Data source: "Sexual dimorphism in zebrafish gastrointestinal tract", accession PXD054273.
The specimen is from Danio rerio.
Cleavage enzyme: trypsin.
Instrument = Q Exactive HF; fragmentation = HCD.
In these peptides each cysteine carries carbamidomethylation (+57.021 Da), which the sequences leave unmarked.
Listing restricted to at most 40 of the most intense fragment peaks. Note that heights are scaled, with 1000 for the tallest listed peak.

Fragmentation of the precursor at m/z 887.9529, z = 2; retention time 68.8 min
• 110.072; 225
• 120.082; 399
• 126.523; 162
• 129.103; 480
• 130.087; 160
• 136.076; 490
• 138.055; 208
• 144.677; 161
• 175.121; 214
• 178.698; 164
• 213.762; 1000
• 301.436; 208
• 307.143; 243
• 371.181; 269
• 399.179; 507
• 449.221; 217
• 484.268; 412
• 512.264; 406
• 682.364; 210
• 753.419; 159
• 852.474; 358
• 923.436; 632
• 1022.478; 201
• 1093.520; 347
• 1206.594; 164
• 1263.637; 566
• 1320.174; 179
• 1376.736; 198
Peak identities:
307.143: y2 +CK
449.221: y4 +AA
923.436: y8
1022.478: y9 +V
1093.520: y10 +A
1263.637: y12 +GI
1376.736: y13 +I
399.179: b4
512.264: b5 +I
682.364: b7 +GI
753.419: b8 +A
852.474: b9 +V
129.103: y1-H2O
130.087: y1-NH3
371.181: a4
484.268: a5
110.072: imm(H)
120.082: imm(F)
136.076: imm(Y)
Peptide: GFGHIGIAVPDVYAACK
Conf.: fairly confident
Other candidates: none close
Modifications: only the fixed ones | Formula: C81H123N21O22S | Mass error: +2.3 ppm | Explained intensity: 72% | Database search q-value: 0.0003 | Species: Danio rerio